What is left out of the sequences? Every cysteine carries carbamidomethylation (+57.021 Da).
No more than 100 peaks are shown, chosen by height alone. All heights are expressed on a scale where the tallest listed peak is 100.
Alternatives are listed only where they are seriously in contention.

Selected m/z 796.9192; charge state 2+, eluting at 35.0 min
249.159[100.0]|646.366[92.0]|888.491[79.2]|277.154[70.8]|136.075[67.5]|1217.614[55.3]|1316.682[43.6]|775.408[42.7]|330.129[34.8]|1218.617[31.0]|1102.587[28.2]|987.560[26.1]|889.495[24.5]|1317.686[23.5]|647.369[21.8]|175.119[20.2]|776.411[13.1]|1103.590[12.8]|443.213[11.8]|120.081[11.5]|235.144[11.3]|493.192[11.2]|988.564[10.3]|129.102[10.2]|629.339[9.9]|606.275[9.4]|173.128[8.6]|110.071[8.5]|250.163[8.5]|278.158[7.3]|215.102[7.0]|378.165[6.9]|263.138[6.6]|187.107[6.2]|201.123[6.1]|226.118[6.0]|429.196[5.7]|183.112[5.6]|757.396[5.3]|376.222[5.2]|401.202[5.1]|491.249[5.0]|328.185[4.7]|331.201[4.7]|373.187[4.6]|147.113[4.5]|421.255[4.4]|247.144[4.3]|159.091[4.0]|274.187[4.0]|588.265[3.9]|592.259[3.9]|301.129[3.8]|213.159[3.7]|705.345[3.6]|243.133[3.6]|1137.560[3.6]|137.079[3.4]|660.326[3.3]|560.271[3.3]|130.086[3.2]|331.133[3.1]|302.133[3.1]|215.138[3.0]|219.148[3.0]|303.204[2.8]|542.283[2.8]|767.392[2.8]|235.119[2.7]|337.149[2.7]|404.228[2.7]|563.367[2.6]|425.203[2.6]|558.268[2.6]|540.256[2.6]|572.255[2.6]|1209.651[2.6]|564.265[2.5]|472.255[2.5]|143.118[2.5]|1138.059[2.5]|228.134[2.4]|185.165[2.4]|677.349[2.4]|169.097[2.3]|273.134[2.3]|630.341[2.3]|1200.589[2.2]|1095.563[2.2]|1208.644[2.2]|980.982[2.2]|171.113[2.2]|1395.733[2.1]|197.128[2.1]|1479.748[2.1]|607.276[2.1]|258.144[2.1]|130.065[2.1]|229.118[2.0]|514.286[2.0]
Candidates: {"LYVDDVIEPQFVR": "99%"}
Calculated mass: 1591.8246 Da
Share of listed intensity explained: 87%
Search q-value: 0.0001
Protein match: Methylmalonyl-CoA carboxyltransferase 12S subunit (Transcarboxylase 12S subunit) (COPRO5265_0910, B5Y8Z4)
Position in protein: 476-488
Measured neutral mass: 1591.824 Da
Stretches of unproven order: P9-Q10
Annotation: F immonium 120.081; Y immonium 136.075; Y immonium M+1 137.079; y1 175.119; internal VI-CO 185.165; internal VD-CO 187.107; internal VI 213.159; internal VD 215.102; internal IE-CO 215.138; internal FV-CO 219.148; internal PQ 226.118; internal YV-CO 235.144; internal IE 243.133; internal FV 247.144; a2 249.159; a2 M+1 250.163; internal YV 263.138; y2 274.187; b2 277.154; b2 M+1 278.158; internal DVI 328.185; internal VDD 330.129; internal VDD M+1 331.133; internal PQF 373.187; b3 376.222; internal YVD 378.165; y3-NH3 404.228; y3 421.255; internal VDDV 429.196; internal DDVI 443.213; internal PQFV 472.255; b4 491.249; internal YVDD 493.192; b5-H2O 588.265; b5 606.275; b5 M+1 607.276; y5-NH3 629.339; y5-NH3 M+1 630.341; y5 646.366; y5 M+1 647.369; a6 677.349; b6 705.345; y6-H2O 757.396; y6 775.408; y6 M+1 776.411; y7 888.491; y7 M+1 889.495; y8 987.560; y8 M+1 988.564; y9 1102.587; y9 M+1 1103.590; y10-NH3 1200.589; y10 1217.614; y10 M+1 1218.617; y11 1316.682; y11 M+1 1317.686; y12 1479.748

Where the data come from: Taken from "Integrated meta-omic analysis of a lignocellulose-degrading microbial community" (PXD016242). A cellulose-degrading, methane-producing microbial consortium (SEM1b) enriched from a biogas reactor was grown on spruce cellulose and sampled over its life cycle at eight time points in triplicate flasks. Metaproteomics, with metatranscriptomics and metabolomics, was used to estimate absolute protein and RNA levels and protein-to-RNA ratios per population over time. The sample: organism: SEM1b microbial consortium (Ruminiclostridium thermocellum, Coprothermobacter proteolyticus, Methanothermobacter thermautotrophicus and others); material: cells from culture; medium: spruce cellulose medium; time: 18 h. The protein sample was treated with trypsin for digestion. Run on Q Exactive, fragmented with HCD.